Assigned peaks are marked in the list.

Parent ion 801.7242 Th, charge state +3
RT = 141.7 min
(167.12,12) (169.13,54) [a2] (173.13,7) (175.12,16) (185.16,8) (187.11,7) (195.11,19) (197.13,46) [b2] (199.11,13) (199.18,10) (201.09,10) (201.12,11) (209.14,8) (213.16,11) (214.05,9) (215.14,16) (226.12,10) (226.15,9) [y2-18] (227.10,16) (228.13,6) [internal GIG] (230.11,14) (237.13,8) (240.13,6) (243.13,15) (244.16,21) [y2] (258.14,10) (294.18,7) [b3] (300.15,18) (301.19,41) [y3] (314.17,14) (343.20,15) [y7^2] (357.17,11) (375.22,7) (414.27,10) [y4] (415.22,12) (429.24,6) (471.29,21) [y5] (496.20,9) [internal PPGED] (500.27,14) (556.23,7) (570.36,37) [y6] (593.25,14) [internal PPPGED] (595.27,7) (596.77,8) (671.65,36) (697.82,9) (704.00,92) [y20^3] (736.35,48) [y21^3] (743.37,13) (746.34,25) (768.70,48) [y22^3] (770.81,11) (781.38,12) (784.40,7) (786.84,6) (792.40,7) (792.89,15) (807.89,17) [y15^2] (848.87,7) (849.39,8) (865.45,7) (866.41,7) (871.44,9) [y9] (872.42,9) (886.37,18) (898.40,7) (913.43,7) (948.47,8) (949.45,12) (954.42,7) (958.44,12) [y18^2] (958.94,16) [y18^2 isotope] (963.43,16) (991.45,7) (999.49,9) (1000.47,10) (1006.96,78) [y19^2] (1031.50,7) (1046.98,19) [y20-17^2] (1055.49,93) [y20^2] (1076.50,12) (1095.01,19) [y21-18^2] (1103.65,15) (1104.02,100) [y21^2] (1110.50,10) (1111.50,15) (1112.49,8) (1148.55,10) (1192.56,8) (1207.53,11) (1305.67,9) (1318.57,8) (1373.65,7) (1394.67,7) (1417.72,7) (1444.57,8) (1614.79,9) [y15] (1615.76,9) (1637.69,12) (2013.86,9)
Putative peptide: VPPPPGEDGRESWQGEDVGIGPK (very high)
Elemental formula: C105H159N29O36; Precursor error: +0.2 ppm; Protein match: Splicing factor 3B subunit 2 (sf3b2, A7YT51); Organism: Danio rerio; Residues the ladder does not order: G6-D8, G9-Q14, G15-E16, P22-K23

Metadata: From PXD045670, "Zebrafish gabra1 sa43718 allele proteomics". Derived from Danio rerio. Recorded for this sample: material: whole brain homogenate. Peptides were generated by digestion with trypsin. The instrument used was Q Exactive.